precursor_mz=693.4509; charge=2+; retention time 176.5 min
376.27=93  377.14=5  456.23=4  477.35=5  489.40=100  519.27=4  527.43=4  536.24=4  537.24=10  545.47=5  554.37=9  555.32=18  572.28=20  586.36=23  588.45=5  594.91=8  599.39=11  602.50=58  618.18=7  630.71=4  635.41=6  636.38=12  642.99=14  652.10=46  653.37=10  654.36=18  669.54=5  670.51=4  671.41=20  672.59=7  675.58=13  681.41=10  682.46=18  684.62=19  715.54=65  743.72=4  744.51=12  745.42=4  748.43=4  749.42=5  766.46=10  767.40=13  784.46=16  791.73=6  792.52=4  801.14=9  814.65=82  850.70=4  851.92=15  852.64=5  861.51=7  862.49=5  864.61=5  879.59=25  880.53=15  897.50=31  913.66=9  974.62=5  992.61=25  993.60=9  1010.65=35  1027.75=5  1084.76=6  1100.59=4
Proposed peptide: TSLGNVVLLLK(tmt)
Confidence: 99%
Mods: a TMT 6/10/11-plex tag on K11
Molecular formula: C61[13C]4H117N14[15N]O17
Calculated mass: 1384.8856 Da
Explained intensity: 70%
Bond coverage: 10 of 10
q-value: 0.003
From protein: Pre-mRNA-splicing factor ATP-dependent RNA helicase DHX16 (DHX16, O60231)
Position in protein: 758-768
Protein's organism: Homo sapiens
Order taken from the database: none
Interpreted peaks: 376.27: y1 | 377.14: y1 isotope | 456.23: b5-NH3 | 489.40: y2 | 554.37: b6-H2O | 555.32: b6-NH3 | 572.28: b6 | 599.39: y9²⁺ | 602.50: y3 | 642.99: y10²⁺ | 653.37: b7-H2O | 654.36: b7-NH3 | 671.41: b7 | 672.59: b7 isotope | 684.62: prec-H2O²⁺ | 715.54: y4 | 766.46: b8-H2O | 767.40: b8-NH3 | 784.46: b8 | 814.65: y5 | 879.59: b9-H2O | 897.50: b9 | 913.66: y6 | 992.61: b10-H2O | 1010.65: b10 | 1027.75: y7 | 1084.76: y8

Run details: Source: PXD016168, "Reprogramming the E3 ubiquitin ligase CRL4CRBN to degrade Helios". The specimen is from Homo sapiens. Experimental condition: run type: fraction series; strain: Jurkat; material: cells; health: T-cell acute lymphoblastic leukemia cell line; time: 4 hours; tmt channels: vehicle (DMSO) x3, ALV1 1 µM, ALV2 1 µM; fraction: 3. Enzyme used for proteolysis: trypsin. Instrument = Orbitrap Fusion Lumos; fragmentation = CID. MS2 resolution: low (0.5 m/z tolerance).